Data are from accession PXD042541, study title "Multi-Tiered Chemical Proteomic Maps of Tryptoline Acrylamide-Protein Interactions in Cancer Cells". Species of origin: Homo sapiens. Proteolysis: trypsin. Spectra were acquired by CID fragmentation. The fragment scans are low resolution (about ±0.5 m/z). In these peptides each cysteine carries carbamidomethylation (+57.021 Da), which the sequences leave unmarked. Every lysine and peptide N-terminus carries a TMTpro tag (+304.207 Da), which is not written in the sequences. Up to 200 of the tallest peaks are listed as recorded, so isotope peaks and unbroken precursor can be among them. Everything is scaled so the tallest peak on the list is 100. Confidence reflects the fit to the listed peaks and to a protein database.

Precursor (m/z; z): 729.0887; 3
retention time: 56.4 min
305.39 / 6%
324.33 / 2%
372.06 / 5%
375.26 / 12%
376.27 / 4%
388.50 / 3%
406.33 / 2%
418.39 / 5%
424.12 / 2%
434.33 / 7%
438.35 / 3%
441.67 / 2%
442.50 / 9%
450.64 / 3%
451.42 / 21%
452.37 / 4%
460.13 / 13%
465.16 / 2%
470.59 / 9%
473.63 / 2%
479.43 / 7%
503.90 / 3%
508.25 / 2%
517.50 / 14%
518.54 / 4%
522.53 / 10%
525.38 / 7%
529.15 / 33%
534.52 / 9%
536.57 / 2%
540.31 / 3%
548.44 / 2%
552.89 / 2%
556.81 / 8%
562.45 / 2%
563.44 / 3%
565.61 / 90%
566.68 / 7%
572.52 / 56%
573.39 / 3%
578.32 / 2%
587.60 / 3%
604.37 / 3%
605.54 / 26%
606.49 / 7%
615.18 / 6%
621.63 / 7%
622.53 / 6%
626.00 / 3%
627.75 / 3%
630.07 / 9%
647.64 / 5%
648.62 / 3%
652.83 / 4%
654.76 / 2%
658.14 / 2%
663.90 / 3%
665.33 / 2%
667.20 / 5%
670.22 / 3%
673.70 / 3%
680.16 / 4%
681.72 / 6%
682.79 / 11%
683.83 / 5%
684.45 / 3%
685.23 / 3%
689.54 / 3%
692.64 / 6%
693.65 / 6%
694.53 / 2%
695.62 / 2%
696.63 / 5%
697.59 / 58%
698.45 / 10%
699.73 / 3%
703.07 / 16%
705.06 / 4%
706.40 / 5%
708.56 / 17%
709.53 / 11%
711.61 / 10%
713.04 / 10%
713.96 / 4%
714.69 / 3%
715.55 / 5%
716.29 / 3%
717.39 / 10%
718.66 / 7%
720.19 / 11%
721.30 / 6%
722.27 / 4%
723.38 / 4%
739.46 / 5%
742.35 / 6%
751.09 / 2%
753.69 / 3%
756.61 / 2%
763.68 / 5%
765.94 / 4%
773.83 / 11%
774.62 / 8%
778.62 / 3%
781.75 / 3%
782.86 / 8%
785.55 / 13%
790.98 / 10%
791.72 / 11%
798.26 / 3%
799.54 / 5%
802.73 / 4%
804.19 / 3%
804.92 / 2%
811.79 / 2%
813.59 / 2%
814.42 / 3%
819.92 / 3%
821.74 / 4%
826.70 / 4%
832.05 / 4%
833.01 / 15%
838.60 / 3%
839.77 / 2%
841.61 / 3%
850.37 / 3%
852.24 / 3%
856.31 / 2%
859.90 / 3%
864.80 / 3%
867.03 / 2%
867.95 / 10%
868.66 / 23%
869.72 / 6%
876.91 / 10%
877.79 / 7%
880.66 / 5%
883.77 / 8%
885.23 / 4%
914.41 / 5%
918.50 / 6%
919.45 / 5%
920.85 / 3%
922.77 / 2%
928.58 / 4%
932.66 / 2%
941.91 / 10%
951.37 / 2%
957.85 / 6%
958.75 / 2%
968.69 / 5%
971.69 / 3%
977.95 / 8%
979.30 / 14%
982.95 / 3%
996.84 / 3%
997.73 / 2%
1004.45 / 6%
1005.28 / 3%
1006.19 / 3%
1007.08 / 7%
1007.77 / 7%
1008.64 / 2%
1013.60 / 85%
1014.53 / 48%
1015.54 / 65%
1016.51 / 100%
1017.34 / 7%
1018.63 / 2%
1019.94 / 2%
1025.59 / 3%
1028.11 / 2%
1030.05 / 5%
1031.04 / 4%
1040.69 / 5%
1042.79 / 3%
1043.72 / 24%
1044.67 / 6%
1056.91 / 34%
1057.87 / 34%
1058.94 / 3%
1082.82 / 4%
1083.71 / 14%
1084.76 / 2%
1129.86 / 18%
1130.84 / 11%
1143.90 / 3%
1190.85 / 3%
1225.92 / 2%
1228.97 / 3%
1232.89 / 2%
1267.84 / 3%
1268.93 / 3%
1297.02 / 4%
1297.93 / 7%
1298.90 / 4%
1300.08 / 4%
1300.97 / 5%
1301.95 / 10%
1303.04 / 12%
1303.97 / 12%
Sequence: IVPQSQVPNPESPGK, 99%
PTMs: only the fixed ones
Calculated mass: 2184.2400 Da
Precursor error: +2.0 ppm
Bond coverage: 7 of 14
From protein: YEATS domain-containing protein 2 (YEATS2, Q9ULM3)
Observed mass: 2184.244 Da
Order not fixed by the main ion series: P3-V7, P8-N9, P10-E11, P13-G14
Ions assigned: b1 = 418.39, y1 = 451.42, y1+i = 452.37, y6^2 = 460.13, b2 = 517.50, b2+i = 518.54, b7^2 = 529.15, y8^2 = 565.61, y3 = 605.54, y3+i = 606.49, y4 = 692.64, b12^2 = 790.98, b14^2 = 867.95, b7 = 1056.91, y8 = 1129.86, y8+i = 1130.84, b9 = 1267.84